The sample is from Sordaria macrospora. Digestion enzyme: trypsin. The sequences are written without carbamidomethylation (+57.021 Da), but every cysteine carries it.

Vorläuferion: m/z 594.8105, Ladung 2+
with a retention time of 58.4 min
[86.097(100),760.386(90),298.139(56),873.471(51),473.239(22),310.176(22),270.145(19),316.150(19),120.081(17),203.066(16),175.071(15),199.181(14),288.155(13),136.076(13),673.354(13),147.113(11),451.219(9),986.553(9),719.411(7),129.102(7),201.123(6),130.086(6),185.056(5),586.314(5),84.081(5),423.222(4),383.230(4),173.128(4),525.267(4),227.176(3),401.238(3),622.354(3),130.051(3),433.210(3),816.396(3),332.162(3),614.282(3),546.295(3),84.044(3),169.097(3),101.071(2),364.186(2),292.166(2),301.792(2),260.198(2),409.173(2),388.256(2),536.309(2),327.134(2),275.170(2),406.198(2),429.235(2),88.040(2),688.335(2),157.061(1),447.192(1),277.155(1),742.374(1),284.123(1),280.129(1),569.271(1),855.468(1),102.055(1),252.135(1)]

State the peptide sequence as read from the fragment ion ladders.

The precursor ion at m/z 594.8105 carries charge 2+, so its neutral mass is 1187.606 Da.

We read the y series from the C-terminus, starting from water plus a proton (19.018):
y1 147.113: +128.095 = K
y2 310.176: +163.063 = Y
y3 473.239: +163.063 = Y
y5 673.354: +200.115 = a gap that may be L/I + S, or T + V (this step gives no order)
y6 760.386: +87.032 = S
y7 873.471: +113.085 = L/I
y8 986.553: +113.082 = L/I
From the last y ion to the whole peptide (MH+): 202.06 = a gap that may be A + M, or D + S (this step gives no order)

b ladder (N-terminus first), start = proton (1.007):
b2 203.066: +202.059 = a gap that may be A + M, or D + S (this step gives no order)
b3 316.150: +113.084 = L/I
b4 429.235: +113.085 = L/I

What the steps support is <202.059>LLS<200.115>YYK; they leave the rest open. Any L could be I.

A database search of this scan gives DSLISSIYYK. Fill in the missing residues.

202.059: DS, 202.059 by calculation
200.115: SI, 200.116 by calculation
Calculated mass 1187.607 Da; observed 1187.606 Da.

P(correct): 99%
Peak labels: y1+ 147.113, y2+ 310.176, y3+ 473.239, y5+ 673.354, y6+ 760.386, y7+ 873.471, y8+ 986.553, b2+ 203.066, b3+ 316.150, b4+ 429.235, y1-H2O+ 129.102, y1-NH3+ 130.086, y2-H2O+ 292.166, y6-H2O+ 742.374, y7-H2O+ 855.468, b2-H2O+ 185.056, b3-H2O+ 298.139, a1+ 88.040, a2+ 175.071, a3+ 288.155, a4+ 401.238, internal SL-CO 173.128, internal LI-CO 199.181, internal SL 201.123, internal LI 227.176, internal IY 277.155, internal YY 327.134, internal SIY 364.186, internal SSIY 451.219, K-NH3 immonium 84.081, L/I immonium 86.097, Y immonium 136.076